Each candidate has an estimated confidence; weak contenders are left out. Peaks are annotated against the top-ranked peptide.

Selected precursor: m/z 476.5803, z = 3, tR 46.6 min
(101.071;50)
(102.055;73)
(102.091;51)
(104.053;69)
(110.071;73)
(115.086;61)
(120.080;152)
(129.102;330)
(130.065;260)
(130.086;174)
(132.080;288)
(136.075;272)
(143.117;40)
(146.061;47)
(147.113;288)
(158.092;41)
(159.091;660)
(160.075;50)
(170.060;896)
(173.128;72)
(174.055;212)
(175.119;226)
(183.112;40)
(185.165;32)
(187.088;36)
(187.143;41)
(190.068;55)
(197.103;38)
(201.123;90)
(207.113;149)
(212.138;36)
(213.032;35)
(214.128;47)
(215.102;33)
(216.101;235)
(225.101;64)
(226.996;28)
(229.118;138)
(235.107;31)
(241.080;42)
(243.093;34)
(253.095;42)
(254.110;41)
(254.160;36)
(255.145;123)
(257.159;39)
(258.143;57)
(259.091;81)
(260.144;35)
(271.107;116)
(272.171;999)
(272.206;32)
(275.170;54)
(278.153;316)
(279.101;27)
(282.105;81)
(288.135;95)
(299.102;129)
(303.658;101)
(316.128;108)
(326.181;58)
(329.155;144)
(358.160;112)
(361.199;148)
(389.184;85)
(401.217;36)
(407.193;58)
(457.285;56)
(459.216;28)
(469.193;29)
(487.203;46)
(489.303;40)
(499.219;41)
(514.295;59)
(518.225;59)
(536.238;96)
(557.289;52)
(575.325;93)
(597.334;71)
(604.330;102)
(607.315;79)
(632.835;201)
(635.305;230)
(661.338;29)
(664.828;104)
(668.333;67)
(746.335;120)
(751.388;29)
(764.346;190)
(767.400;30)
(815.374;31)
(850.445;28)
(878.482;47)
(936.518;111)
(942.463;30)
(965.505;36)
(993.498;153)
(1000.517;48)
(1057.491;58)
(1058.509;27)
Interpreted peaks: 175.12 -> y1 +R, 272.17 -> y2 +P, 401.22 -> y3 +E, 514.30 -> y4 +I, 661.34 -> y5 +M(ox), 1000.52 -> y8 +PLE, 607.32 -> y10^2 +GR, 664.83 -> y11^2 +N(deam), 215.10 -> b2 +VN(deam), 767.40 -> b7, 158.09 -> y1-NH3, 254.16 -> y2-H2O, 255.15 -> y2-NH3, 597.33 -> y5-CH4SO, 936.52 -> y8-CH4SO, 575.33 -> y10-CH4SO^2, 632.84 -> y11-CH4SO^2, 254.11 -> b3-H2O, 850.45 -> b8-CH4SO, 102.06 -> imm. E, 104.05 -> imm. M
Candidates, best first:
1. VN(deam)GRPLEM(ox)IEPR 99%
Modifications: deamidation on N2 and oxidation on M8
Precursor mass error: -3.3 ppm
Explained intensity: 23%
Bond coverage: 8 of 11
Protein match: Small ribosomal subunit protein uS9 (RPS16, P62249)
Neutral mass: 1426.719 Da

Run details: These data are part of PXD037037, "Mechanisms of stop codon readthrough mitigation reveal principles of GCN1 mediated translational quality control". Species listed for the study: Caenorhabditis elegans and Homo sapiens. The study examines how metazoan cells clear proteins made by stop codon readthrough into the 3′UTR, involving the BAG6 chaperone complex and the ribosome collision sensor GCN1. Proteomics covers affinity pull-downs (GFP-Trap interactome and mRNA pull-down of a YFP reporter) from C. elegans and samples from human HEK293 cells. The digesting enzyme was trypsin. These are HCD spectra acquired on Q Exactive HF.